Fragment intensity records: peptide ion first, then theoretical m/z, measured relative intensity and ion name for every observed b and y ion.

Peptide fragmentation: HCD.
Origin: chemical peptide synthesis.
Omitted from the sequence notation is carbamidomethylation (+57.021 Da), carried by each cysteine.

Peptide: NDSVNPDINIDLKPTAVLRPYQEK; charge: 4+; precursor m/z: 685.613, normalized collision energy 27
147.113|6 y1
230.077|62 b2
317.109|22 b3
416.178|6 b4
530.221|9 b5
553.314|6 y14+++
629.023|3 y16+++
651.364|22 y11++
664.330|6 y5
666.718|6 y17+++
705.060|6 y18+++
715.412|6 y12++
737.411|100 y19+++
771.954|6 y13++
775.425|53 y20+++
779.413|9 b21+++
808.448|6 y21+++
829.467|16 y14++
837.459|9 y22+++
886.009|6 y15++
943.031|19 y16++
999.573|3 y17++
1105.613|16 y19++
1301.721|6 y11

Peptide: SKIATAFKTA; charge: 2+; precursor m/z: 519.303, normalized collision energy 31
191.103|31 y2
216.134|100 b2
319.198|21 y3
329.218|41 b3
400.255|13 b4
466.266|21 y4
474.779|10 b9++
638.351|33 y6
709.388|77 y7
719.409|21 b7
822.472|74 y8
847.504|15 b8

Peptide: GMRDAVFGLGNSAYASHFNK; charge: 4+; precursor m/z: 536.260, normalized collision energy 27
147.113|5 y1
261.156|7 y2
266.121|2 b5++
315.655|3 b6++
316.661|1 y5++
345.170|2 b3
352.180|2 y6++
380.181|1 y10+++
389.189|3 b7++
408.224|8 y3
417.700|3 b8++
433.711|7 y7++
436.883|7 y12+++
469.230|8 y8++
474.242|2 b9++
504.913|19 y14+++
512.746|15 y9++
531.234|23 b5
545.283|7 y4
569.767|15 y10++
598.278|100 y11++
630.303|94 b6
632.315|20 y5
654.820|28 y12++
683.331|77 y13++
703.352|24 y6
756.865|31 y14++
777.371|17 b7
834.393|38 b8
866.416|25 y7
937.453|12 y8
947.477|2 b9
1024.485|7 y9
1138.528|2 y10
1195.549|5 y11

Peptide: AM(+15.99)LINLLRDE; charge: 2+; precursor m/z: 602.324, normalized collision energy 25
148.060|21 y1
219.080|100 b2
263.087|11 y2
332.164|78 b3
419.188|38 y3
445.248|23 b4
471.284|12 b8++
493.287|3 y8++
528.797|8 b9++
532.273|38 y4
559.291|8 b5
566.805|13 y9++
645.357|20 y5
672.375|12 b6
759.400|93 y6
785.459|5 b7
872.484|52 y7
941.560|6 b8
985.568|77 y8
1056.587|2 b9

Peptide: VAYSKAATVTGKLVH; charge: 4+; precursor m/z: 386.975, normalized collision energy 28
156.077|100 y1
171.113|16 b2
248.666|2 y4++
255.145|16 y2
277.176|6 y5++
327.700|19 y6++
368.229|8 y3
375.564|4 y11+++
377.235|7 y7++
404.575|9 y12+++
427.758|6 y8++
446.250|2 b9++
458.930|32 y13+++
463.277|6 y9++
463.942|2 b14+++
482.609|34 y14+++
496.324|3 y4
498.795|18 y10++
553.346|18 y5
562.843|11 y11++
606.359|20 y12++
654.393|30 y6
687.891|3 y13++
753.462|6 y7
792.425|4 b8
854.509|4 y8
925.547|3 y9
996.584|5 y10

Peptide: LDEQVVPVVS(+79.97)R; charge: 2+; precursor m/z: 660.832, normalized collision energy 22
175.119|3 y1
229.118|6 b2
342.117|4 y2
358.161|8 b3
441.186|1 y3
482.255|1 y8++
486.219|17 b4
540.254|3 y4
546.776|6 y9++
585.288|40 b5
637.307|100 y5
684.356|43 b6
736.375|49 y6
781.409|1 b7
835.444|17 y7
880.477|2 b8
963.502|3 y8
979.546|2 b9
1092.545|2 y9

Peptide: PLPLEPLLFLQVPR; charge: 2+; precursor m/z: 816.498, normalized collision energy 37
175.119|3 y1
211.144|73 b2
272.172|13 y2
308.197|5 b3
371.240|4 y3
421.281|2 b4
499.299|6 y4
550.324|3 b5
612.383|11 y5
759.451|22 y6
760.460|4 b7
872.535|18 y7
873.544|3 b8
985.619|8 y8
1082.672|100 y9
1211.715|21 y10
1324.799|9 y11
1421.851|19 y12

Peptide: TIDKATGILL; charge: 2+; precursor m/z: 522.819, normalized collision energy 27
132.102|34 y1
215.139|17 b2
245.186|56 y2
330.166|2 b3
344.187|1 b7++
400.729|12 b8++
457.271|8 b9++
458.261|2 b4
472.295|2 y9++
516.339|1 y5
529.298|4 b5
630.346|4 b6
687.367|15 b7
715.471|2 y7
800.451|100 b8
830.498|39 y8
913.535|27 b9

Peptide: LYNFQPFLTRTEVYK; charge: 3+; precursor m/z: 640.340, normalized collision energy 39
147.113|41 y1
277.155|21 b2
310.176|32 y2
391.198|9 b3
409.245|6 y3
505.287|3 y8++
538.287|4 y4
578.822|4 y9++
627.348|32 y10++
639.335|3 y5
640.843|3 b10++
666.325|2 b5
795.436|3 y6
896.484|13 y7
1009.568|14 y8
1156.636|16 y9
1253.689|100 y10
1381.747|6 y11